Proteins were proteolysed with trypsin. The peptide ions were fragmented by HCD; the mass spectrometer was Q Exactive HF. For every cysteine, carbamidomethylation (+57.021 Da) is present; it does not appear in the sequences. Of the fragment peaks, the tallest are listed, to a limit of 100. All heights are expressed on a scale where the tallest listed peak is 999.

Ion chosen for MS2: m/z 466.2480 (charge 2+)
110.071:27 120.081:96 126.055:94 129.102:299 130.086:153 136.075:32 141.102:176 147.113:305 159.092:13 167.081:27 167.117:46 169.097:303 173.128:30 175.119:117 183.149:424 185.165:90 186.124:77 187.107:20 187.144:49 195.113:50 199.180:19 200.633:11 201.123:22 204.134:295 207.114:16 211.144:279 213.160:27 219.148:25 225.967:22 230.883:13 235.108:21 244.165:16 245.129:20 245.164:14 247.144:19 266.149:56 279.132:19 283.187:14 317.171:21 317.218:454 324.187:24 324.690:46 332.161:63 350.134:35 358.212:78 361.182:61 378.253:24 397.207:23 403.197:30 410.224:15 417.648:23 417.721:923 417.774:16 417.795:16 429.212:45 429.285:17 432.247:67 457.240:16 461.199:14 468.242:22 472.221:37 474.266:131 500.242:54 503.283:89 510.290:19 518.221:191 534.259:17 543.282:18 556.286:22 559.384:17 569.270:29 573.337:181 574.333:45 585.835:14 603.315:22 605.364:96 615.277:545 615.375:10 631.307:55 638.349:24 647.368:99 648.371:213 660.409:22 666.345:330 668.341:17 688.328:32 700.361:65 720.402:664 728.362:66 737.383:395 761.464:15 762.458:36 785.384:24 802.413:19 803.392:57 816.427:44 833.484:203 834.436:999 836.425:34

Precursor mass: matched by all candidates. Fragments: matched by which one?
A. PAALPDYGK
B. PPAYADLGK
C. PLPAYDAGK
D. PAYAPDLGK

PPAYADLGK, candidate B. b and y ions matched to peaks: 7 for A, 15 for B, 8 for C and 13 for D.

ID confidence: 99%
Peak annotations: 147.113 (y1 +K), 204.134 (y2 +G), 317.218 (y3 +L), 432.247 (y4 +D), 503.283 (y5 +A), 666.345 (y6 +Y), 737.383 (y7 +A), 834.436 (y8 +P), 417.721 (y8²⁺), 195.113 (b2 +PP), 266.149 (b3 +A), 429.212 (b4 +Y), 615.277 (b6 +AD), 728.362 (b7 +L), 785.384 (b8 +G), 129.102 (y1-H2O), 130.086 (y1-NH3), 186.124 (y2-H2O), 187.107 (y2-NH3), 816.427 (y8-H2O), 167.117 (a2), 700.361 (a7), 457.240 (precursor-H2O²⁺), 141.102 (internal PA-CO), 169.097 (internal PA), 207.114 (internal AY-CO), 235.108 (internal AY), 332.161 (internal PAY), 350.134 (internal YAD), 403.197 (internal PAYA), 518.221 (internal PAYAD), 631.307 (internal PAYADL), 136.075 (Y immonium)